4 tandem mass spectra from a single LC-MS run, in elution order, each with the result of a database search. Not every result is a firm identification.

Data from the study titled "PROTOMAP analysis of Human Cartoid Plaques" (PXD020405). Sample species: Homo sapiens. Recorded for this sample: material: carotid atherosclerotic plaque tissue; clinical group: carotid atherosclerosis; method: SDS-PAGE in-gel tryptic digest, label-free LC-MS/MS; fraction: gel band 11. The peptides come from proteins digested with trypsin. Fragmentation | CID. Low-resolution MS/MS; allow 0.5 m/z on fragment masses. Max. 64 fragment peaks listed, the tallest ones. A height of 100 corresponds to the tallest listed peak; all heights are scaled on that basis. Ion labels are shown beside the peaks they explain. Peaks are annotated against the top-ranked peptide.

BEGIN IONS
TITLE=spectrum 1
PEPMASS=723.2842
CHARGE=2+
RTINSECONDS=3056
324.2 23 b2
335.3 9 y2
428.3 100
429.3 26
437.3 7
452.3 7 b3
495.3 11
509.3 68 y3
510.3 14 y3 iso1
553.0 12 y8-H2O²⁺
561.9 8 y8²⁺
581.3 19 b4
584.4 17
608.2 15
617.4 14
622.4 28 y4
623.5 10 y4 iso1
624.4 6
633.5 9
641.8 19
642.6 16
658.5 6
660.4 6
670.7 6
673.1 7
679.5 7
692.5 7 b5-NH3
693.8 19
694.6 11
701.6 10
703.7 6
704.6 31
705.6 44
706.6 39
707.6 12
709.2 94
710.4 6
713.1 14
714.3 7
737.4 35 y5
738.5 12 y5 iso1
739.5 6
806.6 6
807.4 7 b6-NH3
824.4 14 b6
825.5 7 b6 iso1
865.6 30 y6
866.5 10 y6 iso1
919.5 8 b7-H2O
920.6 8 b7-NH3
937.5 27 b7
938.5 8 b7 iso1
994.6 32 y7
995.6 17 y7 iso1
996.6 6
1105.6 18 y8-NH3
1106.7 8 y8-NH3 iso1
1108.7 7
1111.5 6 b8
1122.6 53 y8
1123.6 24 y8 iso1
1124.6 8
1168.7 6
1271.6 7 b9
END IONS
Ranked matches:
* YC(+57.02)QEQDLC(+71.04)C(+57.02)R: 90%
Calculated mass: 1444.5534 Da | Bond coverage: 8 of 9 | Protein: Tubulointerstitial nephritis antigen-like (TINAGL1, Q9GZM7) | Precursor neutral mass: 1444.554 Da

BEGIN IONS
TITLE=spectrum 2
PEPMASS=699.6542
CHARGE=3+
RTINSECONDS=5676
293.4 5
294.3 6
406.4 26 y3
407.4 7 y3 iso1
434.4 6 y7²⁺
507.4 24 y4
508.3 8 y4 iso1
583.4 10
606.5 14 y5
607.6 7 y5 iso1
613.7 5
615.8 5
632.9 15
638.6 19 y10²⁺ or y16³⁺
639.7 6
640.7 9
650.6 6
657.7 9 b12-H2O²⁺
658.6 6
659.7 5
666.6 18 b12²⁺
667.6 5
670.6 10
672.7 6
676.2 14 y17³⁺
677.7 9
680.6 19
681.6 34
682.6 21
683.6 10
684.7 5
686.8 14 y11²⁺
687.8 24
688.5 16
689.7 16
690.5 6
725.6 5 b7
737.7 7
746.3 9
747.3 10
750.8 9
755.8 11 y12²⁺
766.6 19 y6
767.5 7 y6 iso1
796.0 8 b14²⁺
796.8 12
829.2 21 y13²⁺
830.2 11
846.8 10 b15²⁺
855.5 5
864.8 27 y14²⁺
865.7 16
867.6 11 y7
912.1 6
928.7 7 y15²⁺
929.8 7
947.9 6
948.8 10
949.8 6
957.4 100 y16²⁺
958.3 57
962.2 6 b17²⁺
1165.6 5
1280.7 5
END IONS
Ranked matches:
* ALGQAFHPSC(+71.04)FTC(+57.02)VTC(+57.02)AR: 70%
Precursor neutral mass: 2095.941 Da

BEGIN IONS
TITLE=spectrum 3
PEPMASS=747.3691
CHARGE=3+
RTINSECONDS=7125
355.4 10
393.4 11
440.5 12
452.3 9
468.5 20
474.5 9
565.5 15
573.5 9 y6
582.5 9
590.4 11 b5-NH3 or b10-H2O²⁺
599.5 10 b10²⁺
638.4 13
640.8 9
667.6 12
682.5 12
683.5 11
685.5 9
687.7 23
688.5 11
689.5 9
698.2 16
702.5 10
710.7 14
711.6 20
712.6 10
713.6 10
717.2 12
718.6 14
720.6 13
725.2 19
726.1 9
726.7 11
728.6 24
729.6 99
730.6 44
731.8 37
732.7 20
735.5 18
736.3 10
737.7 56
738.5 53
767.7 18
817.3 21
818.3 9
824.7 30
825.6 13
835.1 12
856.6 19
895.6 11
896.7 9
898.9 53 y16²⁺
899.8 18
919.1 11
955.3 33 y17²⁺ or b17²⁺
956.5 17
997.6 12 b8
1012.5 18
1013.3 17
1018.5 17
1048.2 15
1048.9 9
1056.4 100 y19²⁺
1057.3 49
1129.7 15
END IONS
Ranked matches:
* KSDIYVC(+57.02)MISFAHN(+0.98)VAAQGK: 60%
* KSDIYVC(+57.02)MISFAHNVAAQGK selected as M+1: 20%
A deamidated peptide is hard to tell from a heavier isotope of the unmodified one.
Precursor neutral mass: 2239.085 Da

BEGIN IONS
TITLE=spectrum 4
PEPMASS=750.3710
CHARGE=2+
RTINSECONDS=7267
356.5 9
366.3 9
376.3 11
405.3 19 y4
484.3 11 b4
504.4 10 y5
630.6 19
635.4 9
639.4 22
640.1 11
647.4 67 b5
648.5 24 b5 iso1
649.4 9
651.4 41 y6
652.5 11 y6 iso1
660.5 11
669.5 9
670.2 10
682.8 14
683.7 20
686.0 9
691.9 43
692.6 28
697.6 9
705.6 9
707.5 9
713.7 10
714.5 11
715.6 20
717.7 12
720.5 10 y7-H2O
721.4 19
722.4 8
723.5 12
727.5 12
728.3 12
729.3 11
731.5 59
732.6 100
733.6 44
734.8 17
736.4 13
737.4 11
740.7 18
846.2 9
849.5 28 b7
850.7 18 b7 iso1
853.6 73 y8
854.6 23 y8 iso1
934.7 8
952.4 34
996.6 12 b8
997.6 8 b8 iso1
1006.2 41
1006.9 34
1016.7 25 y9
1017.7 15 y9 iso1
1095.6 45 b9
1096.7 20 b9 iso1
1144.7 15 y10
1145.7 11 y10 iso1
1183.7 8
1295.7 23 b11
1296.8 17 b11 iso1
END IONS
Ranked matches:
* NIQQYN(+0.98)SFVSLSV: 95%
Calculated mass: 1498.7304 Da | Bond coverage: 7 of 12 | Protein: cAMP-dependent protein kinase type I-alpha regulatory subunit (PRKAR1A, P10644) | Precursor neutral mass: 1498.727 Da